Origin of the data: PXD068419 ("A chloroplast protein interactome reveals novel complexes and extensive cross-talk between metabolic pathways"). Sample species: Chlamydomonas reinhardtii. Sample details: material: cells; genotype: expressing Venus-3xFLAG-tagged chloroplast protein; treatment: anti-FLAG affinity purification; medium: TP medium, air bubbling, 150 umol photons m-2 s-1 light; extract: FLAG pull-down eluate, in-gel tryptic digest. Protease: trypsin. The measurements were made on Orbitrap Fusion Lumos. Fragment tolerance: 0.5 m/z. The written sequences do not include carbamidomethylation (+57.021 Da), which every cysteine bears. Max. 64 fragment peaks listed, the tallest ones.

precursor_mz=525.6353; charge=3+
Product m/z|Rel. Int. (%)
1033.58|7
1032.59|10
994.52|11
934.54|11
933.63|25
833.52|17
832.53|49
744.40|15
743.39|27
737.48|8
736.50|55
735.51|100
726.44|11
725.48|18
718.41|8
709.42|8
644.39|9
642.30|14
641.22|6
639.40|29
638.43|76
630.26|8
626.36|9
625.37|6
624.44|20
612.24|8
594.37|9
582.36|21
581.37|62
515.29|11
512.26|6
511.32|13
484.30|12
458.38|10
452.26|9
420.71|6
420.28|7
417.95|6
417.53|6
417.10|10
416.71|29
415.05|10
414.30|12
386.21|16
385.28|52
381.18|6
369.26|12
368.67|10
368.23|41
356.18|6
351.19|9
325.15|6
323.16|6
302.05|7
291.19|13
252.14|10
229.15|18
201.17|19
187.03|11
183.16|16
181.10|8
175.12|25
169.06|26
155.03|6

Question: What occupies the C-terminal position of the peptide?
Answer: The residue is arginine (R).

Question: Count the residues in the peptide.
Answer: The peptide is 15 residues long.

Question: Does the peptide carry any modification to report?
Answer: No.

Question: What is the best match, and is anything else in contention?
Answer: LDGEKVTPPGPVPLR (secure, 99%)

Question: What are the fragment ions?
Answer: y1 175.12, a2 201.17, b2 229.15, y5^2 291.19, y7^2 368.23, y3 385.28, y3 13C 386.21, y8^2 416.71, b8^2 420.71, y9-18^2 458.38, y4 484.30, a5 515.29, y5 581.37, y5 13C 582.36, b6-18 624.44, y6 638.43, y6 13C 639.40, b6 642.30, b13^2 644.39, y7-17 718.41, y7 735.51, y7 13C 736.50, b7 743.39, b7 13C 744.40, y8 832.53, y8 13C 833.52, y9 933.63, y9 13C 934.54, b10 994.52, y10 1032.59, y10 13C 1033.58

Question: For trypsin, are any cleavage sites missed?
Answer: Total missed: 1 (after K5).

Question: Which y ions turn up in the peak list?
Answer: y1, y3, y4, y5, y6, y7, y8, y9 and y10.

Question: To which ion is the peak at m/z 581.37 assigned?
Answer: Assignment for m/z 581.37: y5, i.e. the last 5 residues (PVPLR), charge 1+.